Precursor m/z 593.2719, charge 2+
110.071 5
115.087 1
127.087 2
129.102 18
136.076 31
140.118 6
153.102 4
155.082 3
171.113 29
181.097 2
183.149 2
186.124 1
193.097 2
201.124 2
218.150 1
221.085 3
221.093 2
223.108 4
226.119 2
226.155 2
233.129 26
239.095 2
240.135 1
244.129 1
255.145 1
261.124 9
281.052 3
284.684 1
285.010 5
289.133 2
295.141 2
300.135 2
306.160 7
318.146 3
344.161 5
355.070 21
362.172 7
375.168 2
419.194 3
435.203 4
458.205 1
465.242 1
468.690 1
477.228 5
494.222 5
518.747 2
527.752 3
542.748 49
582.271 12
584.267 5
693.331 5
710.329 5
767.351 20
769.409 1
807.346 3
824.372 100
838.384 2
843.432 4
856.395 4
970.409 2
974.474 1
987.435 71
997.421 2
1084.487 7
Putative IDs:
- TPYGGQFERM (prob. 99%)
Chemical formula: C52H76N14O16S | Monoisotopic mass: 1184.5284 Da | Error: +0.7 ppm | Matched intensity: 77% | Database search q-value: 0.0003 | Taxon: Homo sapiens | Residues whose order the peaks leave open: none
Matched peaks:
* 306.160 = y2 +RM
* 435.203 = y3 +E
* 582.271 = y4 +F
* 710.329 = y5 +Q
* 767.351 = y6 +G
* 824.372 = y7 +G
* 987.435 = y8 +Y
* 494.222 = y8^2
* 1084.487 = y9 +P
* 542.748 = y9^2
* 362.172 = b3 +TPY
* 419.194 = b4 +G
* 518.747 = b9^2
* 289.133 = y2-NH3
* 807.346 = y7-NH3
* 970.409 = y8-NH3
* 181.097 = b2-H2O
* 344.161 = b3-H2O
* 458.205 = b5-H2O
* 171.113 = a2
* 584.267 = precursor-H2O^2
* 193.097 = int(YG-CO)
* 221.093 = int(YG)
* 233.129 = int(PY-CO)
* 261.124 = int(PY)
* 318.146 = int(PYG)
* 375.168 = int(PYGG)
* 136.076 = imm(Y)

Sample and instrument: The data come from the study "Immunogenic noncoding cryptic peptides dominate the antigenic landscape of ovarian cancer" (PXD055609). The specimen is from Homo sapiens. Tumor tissue or ascites cells lysed in detergent buffer, precleared on Protein A-Sepharose, HLA class I-peptide complexes immunoaffinity-enriched, peptides eluted with 1% TFA and C18 stage-tip purified; LC-MS/MS on Orbitrap Eclipse, searched against RNA-seq-derived noncoding database. The sample: clinical group: metastatic ovarian cancer; extract: HLA class I immunopeptidome. Measurement was carried out with no protease digestion. Instrument and fragmentation method: Orbitrap Eclipse, HCD.